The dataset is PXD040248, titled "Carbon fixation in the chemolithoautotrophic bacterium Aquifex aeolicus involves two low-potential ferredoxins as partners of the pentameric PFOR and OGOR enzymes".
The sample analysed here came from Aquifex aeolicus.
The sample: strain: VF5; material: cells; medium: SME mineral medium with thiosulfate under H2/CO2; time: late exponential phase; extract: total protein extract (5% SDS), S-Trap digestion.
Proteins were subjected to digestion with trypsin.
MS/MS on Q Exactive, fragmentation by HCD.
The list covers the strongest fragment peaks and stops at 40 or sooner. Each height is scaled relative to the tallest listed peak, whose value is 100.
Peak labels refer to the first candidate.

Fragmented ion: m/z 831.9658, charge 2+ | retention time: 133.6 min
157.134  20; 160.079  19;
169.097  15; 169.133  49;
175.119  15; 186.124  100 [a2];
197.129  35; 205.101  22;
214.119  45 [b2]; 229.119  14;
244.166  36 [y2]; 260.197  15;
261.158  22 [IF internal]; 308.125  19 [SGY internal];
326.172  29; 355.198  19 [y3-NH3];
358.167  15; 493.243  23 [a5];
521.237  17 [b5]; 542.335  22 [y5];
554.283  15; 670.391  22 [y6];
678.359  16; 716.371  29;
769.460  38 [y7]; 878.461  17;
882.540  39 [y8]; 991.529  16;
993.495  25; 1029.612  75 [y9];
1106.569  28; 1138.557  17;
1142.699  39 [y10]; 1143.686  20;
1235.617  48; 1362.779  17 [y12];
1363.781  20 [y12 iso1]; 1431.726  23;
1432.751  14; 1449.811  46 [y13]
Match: NVSGYIFIVQGLQPK, probability 99%
Modified residues: none
Explained intensity: 54%
Bonds covered: 9 of 14
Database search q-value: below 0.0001
Protein match: CBS domain-containing protein (aq_040, O66456)
Location: 239-253
Protein's organism: Aquifex aeolicus
Observed mass: 1661.917 Da
Order not fixed by the main ion series: N1-V2, G4-Y5, G11-Q13, P14-K15
Apparently also in the isolation window: MTPVELDFDQVEKI (2+), giving 260.197 y2 | 878.461 y7 | 993.495 y8 | 1106.569 y9 | 1235.617 y10